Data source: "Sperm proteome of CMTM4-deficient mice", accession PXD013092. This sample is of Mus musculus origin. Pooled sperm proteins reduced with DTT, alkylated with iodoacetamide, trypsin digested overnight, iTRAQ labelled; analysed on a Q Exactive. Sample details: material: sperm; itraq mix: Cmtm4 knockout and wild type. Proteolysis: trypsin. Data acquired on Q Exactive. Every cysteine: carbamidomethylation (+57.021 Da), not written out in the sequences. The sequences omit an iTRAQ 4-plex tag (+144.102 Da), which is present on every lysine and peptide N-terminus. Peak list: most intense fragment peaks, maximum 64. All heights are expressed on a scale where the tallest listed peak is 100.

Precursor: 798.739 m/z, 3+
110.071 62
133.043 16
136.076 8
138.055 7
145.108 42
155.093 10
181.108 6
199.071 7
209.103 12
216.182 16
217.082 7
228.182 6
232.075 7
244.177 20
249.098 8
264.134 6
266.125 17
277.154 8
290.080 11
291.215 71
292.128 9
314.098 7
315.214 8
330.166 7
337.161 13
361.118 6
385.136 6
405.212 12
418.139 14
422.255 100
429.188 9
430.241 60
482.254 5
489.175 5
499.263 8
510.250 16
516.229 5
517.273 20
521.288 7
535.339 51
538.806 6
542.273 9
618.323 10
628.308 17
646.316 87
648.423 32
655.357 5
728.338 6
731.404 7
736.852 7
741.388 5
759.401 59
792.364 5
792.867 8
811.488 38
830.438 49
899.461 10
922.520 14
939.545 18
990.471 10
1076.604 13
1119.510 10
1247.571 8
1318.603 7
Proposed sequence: VADSELACEQAHQYLIMK (almost certain)
Modified residues: only the fixed ones; Chemical formula: C98[13C]6H168N26[15N]2O32S2; Explained intensity: 91%; Protein's organism: Mus musculus; Residues the ladder does not order: none
Explained peaks:
422.26 → y2
646.32 → b5
291.22 → y1
110.07 → immonium H
430.24 → b3
759.40 → b6
535.34 → y3
830.44 → b7
145.11 → intact tag
811.49 → y5
648.42 → y4
517.27 → b4
244.18 → b1
939.55 → y6
266.13 → HQ internal
628.31 → b5-18
216.18 → a1
133.04 → immonium C(cam)
922.52 → y6-17
418.14 → CEQ internal
337.16 → QAH internal
1076.60 → y7
405.21 → QYL internal
209.10 → AH internal
290.08 → CE internal
990.47 → b8
618.32 → a5
1119.51 → b9
292.13 → QY internal
542.27 → HQYL internal
429.19 → HQY internal
277.15 → YL internal
499.26 → b4-18
315.21 → b2
136.08 → immonium Y
1247.57 → b10
792.87 → b13(2+) isotope
1318.60 → b11
217.08 → SE internal
199.07 → SE-18 internal
330.17 → SEL internal
232.08 → AC internal
731.40 → a6
538.81 → y7(2+)
181.11 → AH-28 internal
264.13 → QY-28 internal
728.34 → b12(2+)
361.12 → ACE internal
741.39 → b6-18
489.18 → ACEQ internal
792.36 → b13(2+)